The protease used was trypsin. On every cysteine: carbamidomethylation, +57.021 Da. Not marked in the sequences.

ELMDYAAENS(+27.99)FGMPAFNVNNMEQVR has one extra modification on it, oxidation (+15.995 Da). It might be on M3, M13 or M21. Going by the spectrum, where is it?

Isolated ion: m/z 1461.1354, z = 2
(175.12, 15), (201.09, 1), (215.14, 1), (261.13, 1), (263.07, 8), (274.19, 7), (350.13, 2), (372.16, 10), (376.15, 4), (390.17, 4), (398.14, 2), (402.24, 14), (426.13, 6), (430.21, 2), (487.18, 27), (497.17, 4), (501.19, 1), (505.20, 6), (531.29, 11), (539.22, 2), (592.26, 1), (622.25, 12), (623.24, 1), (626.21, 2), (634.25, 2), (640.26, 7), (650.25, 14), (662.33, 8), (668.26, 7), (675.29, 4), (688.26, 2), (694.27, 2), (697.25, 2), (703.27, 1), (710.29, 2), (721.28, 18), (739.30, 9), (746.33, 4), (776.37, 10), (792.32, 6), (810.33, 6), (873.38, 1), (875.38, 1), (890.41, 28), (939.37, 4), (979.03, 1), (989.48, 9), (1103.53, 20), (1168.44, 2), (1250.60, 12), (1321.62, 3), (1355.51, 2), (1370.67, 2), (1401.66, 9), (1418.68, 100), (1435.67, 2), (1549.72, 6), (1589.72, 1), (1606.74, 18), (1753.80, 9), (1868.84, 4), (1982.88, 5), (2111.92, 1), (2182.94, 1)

The modified residue is M3: ELM(+15.99)DYAAENS(+27.99)FGMPAFNVNNMEQVR. M3 fits b6 at 739.30, y14 at 1606.74 and y15 at 1753.80; the alternative, M13, fails to. The ions y7 at 890.41, y9 at 1103.53 and y12 at 1418.68 fit M3 and not M21.

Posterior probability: 90%
Peak labels:
y1: 175.12
int. AE: 201.09
a2: 215.14
int. LM(+15.99): 261.13
int. M(+15.99)D: 263.07
y2: 274.19
int. DYA: 350.13
b3-H2O: 372.16
int. LM(+15.99)D: 376.15
b3: 390.17
y3: 402.24
int. M(+15.99)DY: 426.13
int. PAFN: 430.21
b4-H2O: 487.18
int. M(+15.99)DYA: 497.17
b4: 505.20
y4: 531.29
int. LM(+15.99)DY: 539.22
a5: 640.26
b5-H2O: 650.25
y5: 662.33
b5: 668.26
b6-H2O: 721.28
b6: 739.30
b7-CH4SO: 746.33
y6: 776.37
b7-H2O: 792.32
b7: 810.33
y7-NH3: 873.38
b8-CH4SO: 875.38
y7: 890.41
b8: 939.37
y8: 989.48
y9: 1103.53
b10: 1168.44
y10: 1250.60
y11: 1321.62
b12-NH3: 1355.51
y12-NH3: 1401.66
y12: 1418.68
y13: 1549.72
y14-NH3: 1589.72
y14: 1606.74
y15: 1753.80
y16: 1868.84
y17: 1982.88
y18: 2111.92